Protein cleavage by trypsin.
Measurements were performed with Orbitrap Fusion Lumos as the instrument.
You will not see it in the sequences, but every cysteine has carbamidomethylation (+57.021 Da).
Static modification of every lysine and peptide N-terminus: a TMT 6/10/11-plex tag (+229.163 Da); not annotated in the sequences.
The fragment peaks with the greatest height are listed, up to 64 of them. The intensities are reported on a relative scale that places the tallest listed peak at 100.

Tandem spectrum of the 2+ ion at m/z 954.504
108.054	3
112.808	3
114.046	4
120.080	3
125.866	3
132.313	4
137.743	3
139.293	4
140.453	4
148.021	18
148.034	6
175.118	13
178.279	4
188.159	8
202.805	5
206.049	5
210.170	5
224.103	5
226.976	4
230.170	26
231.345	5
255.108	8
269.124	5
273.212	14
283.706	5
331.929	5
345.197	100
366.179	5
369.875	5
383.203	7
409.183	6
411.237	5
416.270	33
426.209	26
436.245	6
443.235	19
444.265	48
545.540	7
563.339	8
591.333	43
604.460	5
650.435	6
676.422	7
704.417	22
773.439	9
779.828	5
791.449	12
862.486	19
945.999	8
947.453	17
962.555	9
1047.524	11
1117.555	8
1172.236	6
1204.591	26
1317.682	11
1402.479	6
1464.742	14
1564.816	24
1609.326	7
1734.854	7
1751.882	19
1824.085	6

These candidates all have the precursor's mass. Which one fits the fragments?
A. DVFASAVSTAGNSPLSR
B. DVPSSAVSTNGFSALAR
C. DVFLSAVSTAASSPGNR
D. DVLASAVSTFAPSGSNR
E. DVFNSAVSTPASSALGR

C = DVFLSAVSTAASSPGNR. Looking at matched b and y ions, we get 6 for A, 4 for B, 13 for C, 4 for D and 6 for E.

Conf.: very high, 99%
Annotated peaks:
ion	m/z
y1	175.118
y4	443.235
y10	947.453
y12	1117.555
y13	1204.591
y14	1317.682
y15	1464.742
b1	345.197
b2	444.265
b3	591.333
b4	704.417
b5	791.449
b6	862.486
y4-NH3	426.209
b5-H2O	773.439
a2	416.270
a3	563.339
a4	676.422
internal-PGN	269.124
Imm-F	120.080
whole tag	230.170